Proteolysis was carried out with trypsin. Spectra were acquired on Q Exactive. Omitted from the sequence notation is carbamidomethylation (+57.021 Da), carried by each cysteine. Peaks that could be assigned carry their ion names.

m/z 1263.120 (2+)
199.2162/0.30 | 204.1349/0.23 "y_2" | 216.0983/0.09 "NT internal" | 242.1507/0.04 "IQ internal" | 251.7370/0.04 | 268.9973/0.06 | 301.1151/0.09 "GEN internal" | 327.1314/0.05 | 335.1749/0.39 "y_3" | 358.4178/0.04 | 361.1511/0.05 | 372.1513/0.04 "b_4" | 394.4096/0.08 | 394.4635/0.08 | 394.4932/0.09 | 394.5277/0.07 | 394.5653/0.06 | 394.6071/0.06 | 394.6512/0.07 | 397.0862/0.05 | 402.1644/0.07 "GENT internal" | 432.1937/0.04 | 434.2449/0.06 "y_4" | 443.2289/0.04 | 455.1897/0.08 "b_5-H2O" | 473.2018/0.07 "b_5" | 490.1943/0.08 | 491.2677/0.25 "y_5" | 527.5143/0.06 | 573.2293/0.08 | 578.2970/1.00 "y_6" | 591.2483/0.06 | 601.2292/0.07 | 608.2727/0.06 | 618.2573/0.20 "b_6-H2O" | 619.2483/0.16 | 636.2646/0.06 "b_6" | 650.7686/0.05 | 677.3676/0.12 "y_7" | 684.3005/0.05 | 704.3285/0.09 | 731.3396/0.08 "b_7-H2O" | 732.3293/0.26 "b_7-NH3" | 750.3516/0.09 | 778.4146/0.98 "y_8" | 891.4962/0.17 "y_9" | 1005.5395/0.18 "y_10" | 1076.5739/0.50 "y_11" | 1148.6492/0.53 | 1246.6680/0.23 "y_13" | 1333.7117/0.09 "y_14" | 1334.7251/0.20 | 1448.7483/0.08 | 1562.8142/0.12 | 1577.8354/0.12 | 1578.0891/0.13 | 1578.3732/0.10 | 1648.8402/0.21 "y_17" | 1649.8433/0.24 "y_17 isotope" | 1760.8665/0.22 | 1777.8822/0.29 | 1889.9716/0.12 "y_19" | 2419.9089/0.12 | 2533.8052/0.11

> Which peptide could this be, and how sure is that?
1) AGENTYIQSNNSGIANITVSGVMGK	0.99

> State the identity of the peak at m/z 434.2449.
The m/z 434.2449 peak is y_4, meaning the last 4 residues (VMGK), charge 1+.

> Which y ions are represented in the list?
y2, y3, y4, y5, y6, y7, y8, y9, y10, y11, y13, y14, y17 and y19.

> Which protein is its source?
Flagellar hook protein FlgE (flgE, Q56326, Treponema phagedenis), residues 388 to 412.

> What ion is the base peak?
The peak at m/z 578.2970 belongs to y_6, i.e. the last 6 residues (SGVMGK), charge 1+.